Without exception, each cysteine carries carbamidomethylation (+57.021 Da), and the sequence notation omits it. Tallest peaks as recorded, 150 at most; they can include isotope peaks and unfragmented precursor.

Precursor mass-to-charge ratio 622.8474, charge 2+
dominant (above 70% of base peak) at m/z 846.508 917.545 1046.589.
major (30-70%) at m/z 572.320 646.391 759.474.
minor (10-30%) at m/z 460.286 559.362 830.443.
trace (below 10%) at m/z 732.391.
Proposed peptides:
  TPEASISVALTR: high, 99%
Chemical formula: C53H93N15O19; Theoretical neutral mass: 1243.6772 Da; Bond coverage: 8 of 11; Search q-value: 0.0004
Assigned peaks: 460.29: y4, 559.36: y5, 646.39: y6, 759.47: y7, 846.51: y8, 917.55: y9, 1046.59: y10, 572.32: y11^2

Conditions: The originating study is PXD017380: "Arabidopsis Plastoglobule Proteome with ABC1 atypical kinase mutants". Taxonomy: Arabidopsis thaliana. Recorded for this sample: strain: Col-0; time: 2.5 weeks growth; medium: soil, 16 hour photoperiod. Enzyme: trypsin. Spectra from Q Exactive.